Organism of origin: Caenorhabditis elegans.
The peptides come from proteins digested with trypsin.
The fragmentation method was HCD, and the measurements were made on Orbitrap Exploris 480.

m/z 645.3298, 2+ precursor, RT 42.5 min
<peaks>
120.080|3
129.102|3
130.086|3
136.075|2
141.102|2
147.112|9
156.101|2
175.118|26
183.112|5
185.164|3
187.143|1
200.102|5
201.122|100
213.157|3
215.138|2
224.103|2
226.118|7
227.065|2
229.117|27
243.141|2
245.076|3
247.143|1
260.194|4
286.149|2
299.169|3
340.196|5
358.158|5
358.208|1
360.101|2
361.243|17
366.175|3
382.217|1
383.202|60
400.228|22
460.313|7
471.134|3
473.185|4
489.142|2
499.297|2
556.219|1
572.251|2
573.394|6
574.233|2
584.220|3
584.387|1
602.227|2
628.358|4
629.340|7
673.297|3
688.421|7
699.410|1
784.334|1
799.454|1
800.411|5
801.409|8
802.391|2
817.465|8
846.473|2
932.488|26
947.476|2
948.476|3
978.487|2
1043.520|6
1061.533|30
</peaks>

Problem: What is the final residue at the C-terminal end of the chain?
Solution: Lysine, i.e. K.

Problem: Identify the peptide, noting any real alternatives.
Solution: DLEDEDLVTLK - near certain, 99%

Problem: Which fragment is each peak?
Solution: 129.102 [y1-H2O], 130.086 [y1-NH3], 147.112 [y1], 185.164 [int. LV-CO], 187.143 [int. TL-CO], 201.122 [a2], 213.157 [int. LV], 215.138 [int. TL], 227.065 [int. ED-H2O], 229.117 [b2], 245.076 [int. ED], 260.194 [y2], 358.158 [b3], 360.101 [int. DED], 361.243 [y3], 400.228 [y7-H2O^2], 460.313 [y4], 473.185 [b4], 489.142 [int. EDED], 573.394 [y5], 574.233 [a5], 584.220 [b5-H2O], 602.227 [b5], 688.421 [y6], 799.454 [y7-H2O], 817.465 [y7], 932.488 [y8], 1043.520 [y9-H2O], 1061.533 [y9]

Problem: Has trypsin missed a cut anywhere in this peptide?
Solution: Zero.

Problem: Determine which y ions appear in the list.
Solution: y1, y2, y3, y4, y5, y6, y7, y8 and y9.